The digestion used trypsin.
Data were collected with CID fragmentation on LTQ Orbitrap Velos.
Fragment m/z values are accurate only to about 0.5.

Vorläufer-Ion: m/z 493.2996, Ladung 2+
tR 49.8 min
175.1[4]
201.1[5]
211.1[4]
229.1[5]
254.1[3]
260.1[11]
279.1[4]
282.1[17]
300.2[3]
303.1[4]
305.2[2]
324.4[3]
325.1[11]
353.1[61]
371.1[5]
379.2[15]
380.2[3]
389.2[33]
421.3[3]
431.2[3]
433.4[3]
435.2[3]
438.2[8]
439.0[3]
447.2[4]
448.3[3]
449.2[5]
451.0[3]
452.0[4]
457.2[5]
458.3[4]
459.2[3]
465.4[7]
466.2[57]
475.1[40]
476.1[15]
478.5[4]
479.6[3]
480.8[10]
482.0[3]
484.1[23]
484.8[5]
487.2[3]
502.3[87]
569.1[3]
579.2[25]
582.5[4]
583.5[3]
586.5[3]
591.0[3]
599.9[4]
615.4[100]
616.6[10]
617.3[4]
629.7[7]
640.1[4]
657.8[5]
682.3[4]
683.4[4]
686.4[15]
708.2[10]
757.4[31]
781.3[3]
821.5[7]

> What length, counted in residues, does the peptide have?
9 amino acid residues.

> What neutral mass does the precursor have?
984.585 Da; that is (m/z − 1.00728) times 2.

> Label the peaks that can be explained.
m/z 260.1: y2+
m/z 389.2: y3+
m/z 502.3: y4+
m/z 615.4: y5+
m/z 686.4: y6+
m/z 757.4: y7+
m/z 379.2: y7++
m/z 229.1: b2+
m/z 300.2: b3+
m/z 211.1: b2-H2O+
m/z 282.1: b3-H2O+
m/z 353.1: b4-H2O+
m/z 466.2: b5-H2O+
m/z 579.2: b6-H2O+
m/z 821.5: b8-H2O+
m/z 201.1: a2+
m/z 616.6: y5+ 13C

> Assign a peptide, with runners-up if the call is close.
* EVAALLEIK [0.99]

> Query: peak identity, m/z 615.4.
m/z: 615.4 | Ion: y5+ | Description: the last 5 residues (LLEIK), charge 1+

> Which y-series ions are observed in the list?
y2, y3, y4, y5, y6 and y7.

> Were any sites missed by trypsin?
None were missed.

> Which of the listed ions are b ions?
b2 and b3.